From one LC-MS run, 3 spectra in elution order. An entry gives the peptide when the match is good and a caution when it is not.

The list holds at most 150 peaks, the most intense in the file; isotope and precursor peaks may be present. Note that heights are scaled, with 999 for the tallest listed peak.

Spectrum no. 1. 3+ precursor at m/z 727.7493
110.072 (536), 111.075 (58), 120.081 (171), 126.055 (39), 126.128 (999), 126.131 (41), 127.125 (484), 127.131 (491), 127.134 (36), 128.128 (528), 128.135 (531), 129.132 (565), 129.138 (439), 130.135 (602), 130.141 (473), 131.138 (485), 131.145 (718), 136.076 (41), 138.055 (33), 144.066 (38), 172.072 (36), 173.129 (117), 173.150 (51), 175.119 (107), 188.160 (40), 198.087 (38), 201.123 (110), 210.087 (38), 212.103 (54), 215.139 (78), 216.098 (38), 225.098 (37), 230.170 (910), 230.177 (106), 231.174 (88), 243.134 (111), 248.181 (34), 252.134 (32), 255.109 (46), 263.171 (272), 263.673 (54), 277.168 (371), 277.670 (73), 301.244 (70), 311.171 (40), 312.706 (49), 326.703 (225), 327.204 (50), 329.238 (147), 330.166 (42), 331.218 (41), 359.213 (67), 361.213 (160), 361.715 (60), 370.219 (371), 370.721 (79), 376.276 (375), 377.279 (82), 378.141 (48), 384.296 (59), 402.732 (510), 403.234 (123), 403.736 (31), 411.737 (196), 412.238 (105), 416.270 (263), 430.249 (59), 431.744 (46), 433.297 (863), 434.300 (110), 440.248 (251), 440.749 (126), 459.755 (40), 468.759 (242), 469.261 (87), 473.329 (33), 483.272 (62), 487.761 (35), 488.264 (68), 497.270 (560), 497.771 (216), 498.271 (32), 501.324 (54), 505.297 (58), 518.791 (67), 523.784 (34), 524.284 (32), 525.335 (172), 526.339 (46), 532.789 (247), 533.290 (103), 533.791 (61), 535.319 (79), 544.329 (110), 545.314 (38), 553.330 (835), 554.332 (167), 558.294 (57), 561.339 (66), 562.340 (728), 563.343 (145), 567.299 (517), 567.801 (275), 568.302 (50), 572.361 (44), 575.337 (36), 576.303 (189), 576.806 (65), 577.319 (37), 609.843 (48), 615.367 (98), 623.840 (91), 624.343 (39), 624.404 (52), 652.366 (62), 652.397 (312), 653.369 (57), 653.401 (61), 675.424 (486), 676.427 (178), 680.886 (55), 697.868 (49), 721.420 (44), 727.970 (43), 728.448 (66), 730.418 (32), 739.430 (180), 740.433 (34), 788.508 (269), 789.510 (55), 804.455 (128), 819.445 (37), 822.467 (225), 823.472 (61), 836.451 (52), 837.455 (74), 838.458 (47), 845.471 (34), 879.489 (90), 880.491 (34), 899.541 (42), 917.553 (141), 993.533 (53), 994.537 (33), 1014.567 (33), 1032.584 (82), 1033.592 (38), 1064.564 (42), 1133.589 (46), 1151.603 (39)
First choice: (tmt)-VSHVST(-h2o)GGGASLELLEGK(tmt) [80%] / (tmt)-VSHVS(-h2o)TGGGASLELLEGK(tmt) [10%]
The peaks do not settle the modification site.
Peak annotations (first sequence): imm. H 110.072, imm. H M+1 111.075, reporter 126.128, reporter 126.131, reporter 127.125, reporter 127.131, reporter 127.134, reporter 128.128, reporter 128.135, reporter 129.132, reporter 129.138, reporter 130.135, reporter 130.141, reporter 131.138, reporter 131.145, internal-GGG 172.072, internal-SL-CO 173.129, internal-T(-h2o)GG 198.087, internal-SL 201.123, internal-LE-CO 215.139, internal-GAS 216.098, internal-SH 225.098, cleaved tag 230.170, cleaved tag M+1 231.174, internal-LE 243.134, internal-T(-h2o)GGG 255.109, b3++ 277.168, b3++ M+1 277.670, a1 301.244, b4++ 326.703, b4++ M+1 327.204, b1 329.238, internal-SLE 330.166, b5-H2O++ 361.213, b5-H2O++ M+1 361.715, b5++ 370.219, b5++ M+1 370.721, y1 376.276, y1 M+1 377.279, b6-H2O++ 402.732, b6-H2O++ M+1 403.234, b6-H2O++ M+2 403.736, b6++ 411.737, b6++ M+1 412.238, b2 416.270, y2 433.297, y2 M+1 434.300, b7++ 440.248, b7++ M+1 440.749, b8-H2O++ 459.755, b8++ 468.759, b8++ M+1 469.261, b9-H2O++ 488.264, b9++ 497.270, b9++ M+1 497.771, b9++ M+2 498.271, b10-H2O++ 523.784, b10-H2O++ M+1 524.284, a3 525.335, a3 M+1 526.339, b10++ 532.789, b10++ M+1 533.290, b10++ M+2 533.791, b3-H2O 535.319, y3-H2O 544.329, y3-NH3 545.314, b3 553.330, b3 M+1 554.332, y3 562.340, y3 M+1 563.343, b11-H2O++ 567.299, b11-H2O++ M+1 567.801, b11-H2O++ M+2 568.302, b11++ 576.303, b11++ M+1 576.806, b12-H2O++ 623.840, b12-H2O++ M+1 624.343, a4 624.404, b4 652.397, b4 M+1 653.401, y4 675.424, y4 M+1 676.427, b5-H2O 721.420, b5 739.430, b5 M+1 740.433, y5 788.508, y5 M+1 789.510, b6-H2O 804.455, b6 822.467, b6 M+1 823.472, b7 879.489, b7 M+1 880.491, y6-H2O 899.541, y6 917.553, b9 993.533, b9 M+1 994.537, b10 1064.564, b11-H2O 1133.589, b11 1151.603

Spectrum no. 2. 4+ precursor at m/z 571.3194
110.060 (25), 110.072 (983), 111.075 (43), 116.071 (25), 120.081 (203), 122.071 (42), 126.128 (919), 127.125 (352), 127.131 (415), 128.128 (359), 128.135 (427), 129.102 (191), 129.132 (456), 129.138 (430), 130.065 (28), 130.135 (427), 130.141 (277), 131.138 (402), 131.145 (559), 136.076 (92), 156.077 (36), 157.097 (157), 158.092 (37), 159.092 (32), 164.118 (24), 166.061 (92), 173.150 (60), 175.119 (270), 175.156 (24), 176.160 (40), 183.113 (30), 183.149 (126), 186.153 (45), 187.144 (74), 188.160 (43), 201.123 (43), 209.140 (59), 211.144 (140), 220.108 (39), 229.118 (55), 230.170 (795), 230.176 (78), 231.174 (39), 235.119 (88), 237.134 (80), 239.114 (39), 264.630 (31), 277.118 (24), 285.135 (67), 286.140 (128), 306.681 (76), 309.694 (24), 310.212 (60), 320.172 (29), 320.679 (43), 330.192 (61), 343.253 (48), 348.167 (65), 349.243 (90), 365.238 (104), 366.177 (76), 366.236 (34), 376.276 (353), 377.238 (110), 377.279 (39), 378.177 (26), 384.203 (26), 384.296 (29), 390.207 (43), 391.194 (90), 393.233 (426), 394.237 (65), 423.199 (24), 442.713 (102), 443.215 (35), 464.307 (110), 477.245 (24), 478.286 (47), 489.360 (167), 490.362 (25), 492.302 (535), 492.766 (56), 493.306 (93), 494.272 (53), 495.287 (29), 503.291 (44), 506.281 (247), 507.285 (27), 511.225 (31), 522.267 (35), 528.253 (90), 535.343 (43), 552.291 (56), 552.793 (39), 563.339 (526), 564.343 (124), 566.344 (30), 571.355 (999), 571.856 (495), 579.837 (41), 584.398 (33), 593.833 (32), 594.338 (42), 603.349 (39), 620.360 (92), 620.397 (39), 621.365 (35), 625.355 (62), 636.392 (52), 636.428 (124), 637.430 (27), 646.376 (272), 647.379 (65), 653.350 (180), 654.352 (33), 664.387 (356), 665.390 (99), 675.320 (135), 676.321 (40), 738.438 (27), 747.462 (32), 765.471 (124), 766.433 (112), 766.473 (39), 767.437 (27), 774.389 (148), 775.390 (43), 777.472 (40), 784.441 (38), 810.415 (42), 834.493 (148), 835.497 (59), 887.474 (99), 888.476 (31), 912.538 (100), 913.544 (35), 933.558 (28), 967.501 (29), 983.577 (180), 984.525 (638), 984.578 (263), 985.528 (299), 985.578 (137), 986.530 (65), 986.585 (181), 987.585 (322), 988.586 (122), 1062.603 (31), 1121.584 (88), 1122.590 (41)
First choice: (tmt)-YVATLGVEVHPLVFHTN(deam)R [95%]
Share of listed intensity explained: 68%
Source protein: GTP-binding nuclear protein Ran (RAN, P62826)
Position in protein: 39-56
Order not fixed by the main ion series: T16-N17
Peak annotations: imm. H 110.072, imm. H M+1 111.075, imm. F 120.081, reporter 126.128, reporter 127.125, reporter 127.131, reporter 128.128, reporter 128.135, internal-GV-CO 129.102, reporter 129.132, reporter 129.138, reporter 130.135, reporter 130.141, reporter 131.138, reporter 131.145, imm. Y 136.076, internal-GV 157.097, y1-NH3 158.092, y1 175.119, internal-PL-CO 183.149, internal-VE-CO 201.123, internal-VH-CO 209.140, internal-PL 211.144, internal-VE 229.118, cleaved tag 230.170, cleaved tag M+1 231.174, internal-HP 235.119, internal-VH 237.134, internal-HT 239.114, y4++ 264.630, internal-FH 285.135, internal-GVE 286.140, internal-PLV 310.212, internal-EVH-H2O 348.167, a1 365.238, internal-EVH 366.177, internal-VFH 384.203, y3 391.194, b1 393.233, b1 M+1 394.237, a2 464.307, b2 492.302, y8++ 492.766, b2 M+1 493.306, y4-NH3 511.225, y4 528.253, a3 535.343, y9-H2O++ 552.291, y9-H2O++ M+1 552.793, b3 563.339, b3 M+1 564.343, internal-PLVFH 594.338, a4 636.392, b4-H2O 646.376, b4-H2O M+1 647.379, b4 664.387, b4 M+1 665.390, y5 675.320, y5 M+1 676.321, y6 774.389, y6 M+1 775.390, b5 777.472, b6 834.493, b6 M+1 835.497, y7 887.474, y7 M+1 888.476, b7 933.558, y8-NH3 967.501, y8 984.525, y8 M+1 985.528, y8 M+2 986.530, b8 1062.603, y9 1121.584, y9 M+1 1122.590

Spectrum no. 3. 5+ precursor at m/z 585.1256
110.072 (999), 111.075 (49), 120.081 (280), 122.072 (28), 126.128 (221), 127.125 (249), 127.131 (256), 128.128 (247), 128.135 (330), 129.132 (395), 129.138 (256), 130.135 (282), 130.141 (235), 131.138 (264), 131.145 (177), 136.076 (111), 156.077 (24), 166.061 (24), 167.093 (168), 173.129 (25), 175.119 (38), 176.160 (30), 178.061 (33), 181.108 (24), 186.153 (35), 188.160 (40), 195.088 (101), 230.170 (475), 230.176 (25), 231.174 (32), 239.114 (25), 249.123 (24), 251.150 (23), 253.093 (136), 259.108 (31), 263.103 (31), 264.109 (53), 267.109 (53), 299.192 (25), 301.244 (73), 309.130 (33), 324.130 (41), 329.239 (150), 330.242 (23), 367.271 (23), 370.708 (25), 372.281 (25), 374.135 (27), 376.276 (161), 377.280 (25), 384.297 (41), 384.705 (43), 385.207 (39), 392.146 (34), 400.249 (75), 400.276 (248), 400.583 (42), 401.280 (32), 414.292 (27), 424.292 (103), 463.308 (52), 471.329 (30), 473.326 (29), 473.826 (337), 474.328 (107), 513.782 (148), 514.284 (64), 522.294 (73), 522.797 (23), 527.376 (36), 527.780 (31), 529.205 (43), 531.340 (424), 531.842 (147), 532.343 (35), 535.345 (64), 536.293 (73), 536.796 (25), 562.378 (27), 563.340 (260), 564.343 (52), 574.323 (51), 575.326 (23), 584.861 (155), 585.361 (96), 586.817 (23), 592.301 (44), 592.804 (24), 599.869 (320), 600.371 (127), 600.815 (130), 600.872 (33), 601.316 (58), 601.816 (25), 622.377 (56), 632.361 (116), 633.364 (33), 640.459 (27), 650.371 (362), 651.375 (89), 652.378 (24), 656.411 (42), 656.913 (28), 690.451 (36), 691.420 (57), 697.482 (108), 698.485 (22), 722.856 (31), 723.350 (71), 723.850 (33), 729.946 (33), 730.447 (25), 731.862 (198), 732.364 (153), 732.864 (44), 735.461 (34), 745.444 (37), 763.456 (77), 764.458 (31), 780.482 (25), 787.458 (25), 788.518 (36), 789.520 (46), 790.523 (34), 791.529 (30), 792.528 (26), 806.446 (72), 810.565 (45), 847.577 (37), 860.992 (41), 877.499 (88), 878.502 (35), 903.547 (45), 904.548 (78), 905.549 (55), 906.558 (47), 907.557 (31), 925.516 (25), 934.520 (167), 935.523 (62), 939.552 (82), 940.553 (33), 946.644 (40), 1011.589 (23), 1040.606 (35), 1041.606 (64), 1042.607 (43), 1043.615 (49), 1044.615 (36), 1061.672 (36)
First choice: (tmt)-VAYSLNGHEFDFIHDVNK(tmt)K(tmt) selected as M+1 [99%]
Share of listed intensity explained: 81%
Source protein: Lactadherin (MFGE8, Q08431)
Position in protein: 160-178
Order not fixed by the main ion series: none
Peak annotations: imm. H 110.072, imm. H M+1 111.075, imm. F 120.081, reporter 126.128, reporter 127.125, reporter 127.131, reporter 128.128, reporter 128.135, reporter 129.132, reporter 129.138, reporter 130.135, reporter 130.141, reporter 131.138, reporter 131.145, imm. Y 136.076, internal-GH-CO 167.093, internal-GH 195.088, cleaved tag 230.170, cleaved tag M+1 231.174, internal-HE-CO 239.114, internal-IH 251.150, internal-HD 253.093, internal-FD 263.103, internal-HE 267.109, a1 301.244, internal-NGH 309.130, internal-GHE 324.130, b1 329.239, b1 M+1 330.242, y2++ 367.271, a2 372.281, internal-EFD-H2O 374.135, y1 376.276, y1 M+1 377.280, internal-EFD 392.146, y6+++ 400.249, b2 400.276, y6+++ M+1 400.583, b2 M+1 401.280, y3++ 424.292, y4++ 473.826, y4++ M+1 474.328, b8-NH3++ 527.780, internal-HEFD 529.205, y5++ 531.340, y5++ M+1 531.842, y5++ M+2 532.343, a3 535.345, b8++ 536.293, b8++ M+1 536.796, b3 563.340, b3 M+1 564.343, b9-NH3++ 592.301, b9-NH3++ M+1 592.804, y6++ 599.869, y6++ M+1 600.371, b9++ 600.815, y6++ M+2 600.872, b9++ M+1 601.316, b9++ M+2 601.816, a4 622.377, b4-H2O 632.361, b4-H2O M+1 633.364, b4 650.371, b4 M+1 651.375, b4 M+2 652.378, y7++ 656.411, y7++ M+1 656.913, b11-H2O++ 722.856, b11-NH3++ 723.350, b11-NH3++ M+1 723.850, y8++ 729.946, y8++ M+1 730.447, b11++ 731.862, b11++ M+1 732.364, b11++ M+2 732.864, a5 735.461, b5-H2O 745.444, b5 763.456, b5 M+1 764.458, y9++ 787.458, y3 847.577, y10++ 860.992, b6 877.499, b6 M+1 878.502, y11++ 925.516, b7 934.520, b7 M+1 935.523, y4 946.644, y5 1061.672

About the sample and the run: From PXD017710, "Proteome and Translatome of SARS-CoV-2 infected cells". The sample was prepared from Homo sapiens. Enzyme used for proteolysis: trypsin. Instrument: Q Exactive HF; fragmentation: HCD.